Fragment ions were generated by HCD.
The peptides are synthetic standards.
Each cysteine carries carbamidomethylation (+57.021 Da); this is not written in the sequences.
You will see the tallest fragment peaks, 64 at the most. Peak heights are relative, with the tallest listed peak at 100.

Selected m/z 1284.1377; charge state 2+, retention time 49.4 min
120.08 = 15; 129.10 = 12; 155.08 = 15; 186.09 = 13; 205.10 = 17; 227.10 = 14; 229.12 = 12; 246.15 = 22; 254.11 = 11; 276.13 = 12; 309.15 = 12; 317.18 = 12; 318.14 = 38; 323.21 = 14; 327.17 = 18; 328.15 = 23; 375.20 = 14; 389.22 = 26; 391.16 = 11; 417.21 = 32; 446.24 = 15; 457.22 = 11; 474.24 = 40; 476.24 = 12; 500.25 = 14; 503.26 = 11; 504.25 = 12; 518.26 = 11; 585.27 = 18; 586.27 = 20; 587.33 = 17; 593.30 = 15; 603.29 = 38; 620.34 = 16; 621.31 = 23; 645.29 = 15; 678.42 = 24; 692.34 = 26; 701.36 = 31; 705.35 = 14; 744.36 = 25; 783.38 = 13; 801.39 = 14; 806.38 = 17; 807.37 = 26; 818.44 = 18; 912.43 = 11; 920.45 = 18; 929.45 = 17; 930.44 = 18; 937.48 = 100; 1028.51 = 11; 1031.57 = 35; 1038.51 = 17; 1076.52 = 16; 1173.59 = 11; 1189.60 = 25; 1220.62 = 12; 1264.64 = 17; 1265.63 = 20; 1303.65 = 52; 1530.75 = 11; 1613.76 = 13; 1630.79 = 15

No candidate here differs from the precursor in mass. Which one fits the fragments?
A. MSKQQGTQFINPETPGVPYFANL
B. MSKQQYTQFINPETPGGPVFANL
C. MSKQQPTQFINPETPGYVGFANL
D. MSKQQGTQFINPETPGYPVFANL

Answer: C
A count of matched b and y ions gives 3 for A, 3 for B, 12 for C and 3 for D.

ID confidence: 99%
Fragment ions: immonium F 120.08, internal PG 155.08, internal AN 186.09, internal GF 205.10, internal PE 227.10, y_2-NH3 229.12, y_2 246.15, internal QF 276.13, internal QPT-H2O 309.15, y_3 317.18, internal PGY 318.14, internal QPT 327.17, internal PET 328.15, internal FIN 375.20, internal QFI 389.22, internal PGYV 417.21, y_4-H2O 446.24, b_4-H2O 457.22, internal PTQF 474.24, internal QFIN 503.26, y_5-NH3 504.25, b_5-H2O 585.27, b_5-NH3 586.27, b_5 603.29, y_6 620.34, internal PGYVGF 621.31, internal PETPGY 645.29, b_12-NH3(2+) 692.34, internal PTQFIN 701.36, b_7-H2O 783.38, b_7 801.39, b_14-NH3(2+) 807.37, b_8-NH3 912.43, y_9-NH3 920.45, b_8 929.45, y_9 937.48, y_10 1038.51, b_9 1076.52, b_10 1189.60, b_11 1303.65, b_14-NH3 1613.76, b_14 1630.79